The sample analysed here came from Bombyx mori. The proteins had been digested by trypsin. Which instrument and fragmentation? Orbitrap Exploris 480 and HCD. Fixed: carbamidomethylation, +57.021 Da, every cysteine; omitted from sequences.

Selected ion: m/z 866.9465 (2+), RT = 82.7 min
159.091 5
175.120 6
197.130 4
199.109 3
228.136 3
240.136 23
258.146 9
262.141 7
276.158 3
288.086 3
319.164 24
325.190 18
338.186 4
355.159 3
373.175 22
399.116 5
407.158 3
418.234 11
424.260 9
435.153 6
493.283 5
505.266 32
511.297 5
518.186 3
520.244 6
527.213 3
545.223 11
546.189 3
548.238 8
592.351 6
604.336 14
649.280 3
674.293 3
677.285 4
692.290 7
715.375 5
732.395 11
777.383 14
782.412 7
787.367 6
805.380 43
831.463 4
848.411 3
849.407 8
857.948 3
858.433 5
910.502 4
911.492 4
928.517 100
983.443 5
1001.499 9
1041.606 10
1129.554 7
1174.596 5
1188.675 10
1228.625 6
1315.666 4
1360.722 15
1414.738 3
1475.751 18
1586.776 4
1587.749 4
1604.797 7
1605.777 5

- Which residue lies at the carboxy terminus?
  K, that is, lysine.

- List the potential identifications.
  KEN[Deamidated]GDFIPVQVSVGDK
Estimated confidence: firm, 99%

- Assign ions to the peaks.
  int(PV) at 197.130 | int(VQ) at 228.136 | b2-H2O at 240.136 | b2 at 258.146 | y2 at 262.141 | int(N[Deamidated]GD) at 288.086 | y3 at 319.164 | int(PVQ) at 325.190 | b3-H2O at 355.159 | b3 at 373.175 | y4 at 418.234 | int(PVQV) at 424.260 | int(N[Deamidated]GDF) at 435.153 | y5 at 505.266 | b5-H2O at 527.213 | b5 at 545.223 | y6 at 604.336 | b6-H2O at 674.293 | b6 at 692.290 | y7-NH3 at 715.375 | y7 at 732.395 | a7 at 777.383 | b7-H2O at 787.367 | b7 at 805.380 | y8 at 831.463 | p-H2O++ at 857.948 | p-NH3++ at 858.433 | y9-H2O at 910.502 | y9-NH3 at 911.492 | y9 at 928.517 | b9 at 1001.499 | y10 at 1041.606 | b10 at 1129.554 | y11 at 1188.675 | b11 at 1228.625 | b12 at 1315.666 | y13 at 1360.722 | b13 at 1414.738 | y14 at 1475.751 | b15 at 1586.776 | y15-NH3 at 1587.749 | y15 at 1604.797